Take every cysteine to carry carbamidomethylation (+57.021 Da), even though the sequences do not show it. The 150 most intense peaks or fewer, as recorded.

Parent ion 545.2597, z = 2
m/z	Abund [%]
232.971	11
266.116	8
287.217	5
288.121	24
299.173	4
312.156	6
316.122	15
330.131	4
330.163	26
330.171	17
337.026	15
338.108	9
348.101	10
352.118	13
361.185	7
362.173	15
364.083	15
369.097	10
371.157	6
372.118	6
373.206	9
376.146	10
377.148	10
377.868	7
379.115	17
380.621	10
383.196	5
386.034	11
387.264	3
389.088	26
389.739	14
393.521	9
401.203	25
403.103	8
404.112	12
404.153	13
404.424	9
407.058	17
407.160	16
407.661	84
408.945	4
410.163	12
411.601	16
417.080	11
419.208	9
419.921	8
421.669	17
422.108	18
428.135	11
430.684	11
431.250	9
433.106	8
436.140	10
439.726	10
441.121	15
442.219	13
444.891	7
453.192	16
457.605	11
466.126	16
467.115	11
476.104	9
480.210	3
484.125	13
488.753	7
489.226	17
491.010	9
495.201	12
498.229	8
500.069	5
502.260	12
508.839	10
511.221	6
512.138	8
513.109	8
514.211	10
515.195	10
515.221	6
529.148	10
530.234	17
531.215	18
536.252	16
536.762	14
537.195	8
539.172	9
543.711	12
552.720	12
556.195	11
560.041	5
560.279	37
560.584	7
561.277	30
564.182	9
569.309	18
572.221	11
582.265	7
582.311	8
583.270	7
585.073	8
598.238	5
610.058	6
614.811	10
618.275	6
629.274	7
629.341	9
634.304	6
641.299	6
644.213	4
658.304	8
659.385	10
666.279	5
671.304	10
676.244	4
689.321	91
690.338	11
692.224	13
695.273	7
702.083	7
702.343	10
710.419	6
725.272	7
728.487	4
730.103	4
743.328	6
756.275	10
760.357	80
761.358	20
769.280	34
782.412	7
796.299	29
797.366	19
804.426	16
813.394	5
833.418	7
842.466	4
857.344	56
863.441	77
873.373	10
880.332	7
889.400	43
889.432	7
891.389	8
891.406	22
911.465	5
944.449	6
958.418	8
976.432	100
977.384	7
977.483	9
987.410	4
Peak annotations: y3 +ADR 361.185; y5 +QA 560.279; y6 +E 689.321; y7 +A 760.357; y8 +E 889.400; y9 +S 976.432; b3 +LSE 330.163; b4 +A 401.203; b6 +EQ 658.304; y6-H2O 671.304; y7-NH3 743.328; y9-H2O 958.418; y9-NH3(2+) 480.210; b3-H2O 312.156; b4-H2O 383.196; a4 373.206; parent-H2O(2+) 536.252; internal SEA 288.121; internal EAE 330.131; y7 isotope 761.358
ID: LSEAEQAADR (firm, 99%)
Modified residues: none | Theoretical neutral mass: 1088.5098 Da | Mass error: -4.6 ppm | Explained intensity: 26% | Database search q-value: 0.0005 | Organism: Caulobacter vibrioides | Measured neutral mass: 1088.505 Da

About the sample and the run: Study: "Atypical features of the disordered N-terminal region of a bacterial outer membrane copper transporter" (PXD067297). Sample origin: Caulobacter vibrioides NA1000. Sample details: strain: NA1000; medium: PYE. Protease used: trypsin. Tandem mass spectra were obtained on timsTOF Pro.